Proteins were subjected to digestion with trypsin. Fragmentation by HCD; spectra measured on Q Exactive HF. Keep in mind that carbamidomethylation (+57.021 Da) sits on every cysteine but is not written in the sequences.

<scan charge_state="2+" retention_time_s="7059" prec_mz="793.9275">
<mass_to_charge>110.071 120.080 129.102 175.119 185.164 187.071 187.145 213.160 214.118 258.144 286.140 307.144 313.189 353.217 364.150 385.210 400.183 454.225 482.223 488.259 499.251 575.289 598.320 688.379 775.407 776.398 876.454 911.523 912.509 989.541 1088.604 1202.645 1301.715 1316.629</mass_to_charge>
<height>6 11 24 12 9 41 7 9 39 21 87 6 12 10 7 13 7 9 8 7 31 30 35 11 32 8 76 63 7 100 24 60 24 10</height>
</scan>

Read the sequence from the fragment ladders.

Precursor m/z 793.9275 at 2+ works out to 1585.840 Da neutral mass.

From a start of water plus a proton (19.018), the y ions read from the C-terminal end:
y1 175.119: +156.101 = R
y 488.259: +313.140 = an unread stretch
y 575.289: +87.030 = S
y 688.379: +113.090 = L/I
y 775.407: +87.028 = S
y 876.454: +101.047 = T
y 989.541: +113.087 = L/I
y 1088.604: +99.063 = V
y 1202.645: +114.041 = N
y 1301.715: +99.070 = V
Spacing between the final y ion and MH+: 285.13 = tentatively E + R, or V + W, order unknown

b ladder (N-terminus first), start = proton (1.007):
b 187.071: +186.064 = tentatively W, or A + D, or E + G, order unknown
b 286.140: +99.069 = V
b 385.210: +99.070 = V
b 499.251: +114.041 = N
b 598.320: +99.069 = V

Putting the steps together: <186.064>VVNVLTSLS<313.140>R. This is not a full sequence. Read L as L or I.

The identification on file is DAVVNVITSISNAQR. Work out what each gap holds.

- DA: calculated 186.064, observed 186.064
- NAQ: calculated 313.139, observed 313.140
Peptide mass: 1585.842 Da (calculated).

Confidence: very strong
Fragment annotation:
m/z 175.119: y1+
m/z 488.259: y4+
m/z 575.289: y5+
m/z 688.379: y6+
m/z 775.407: y7+
m/z 876.454: y8+
m/z 989.541: y9+
m/z 1088.604: y10+
m/z 1202.645: y11+
m/z 1301.715: y12+
m/z 187.071: b2+
m/z 286.140: b3+
m/z 385.210: b4+
m/z 499.251: b5+
m/z 598.320: b6+
m/z 482.223: b5-NH3+
m/z 258.144: a3+
m/z 185.164: internal VI-CO
m/z 213.160: internal VI
m/z 214.118: internal VN
m/z 313.189: internal VVN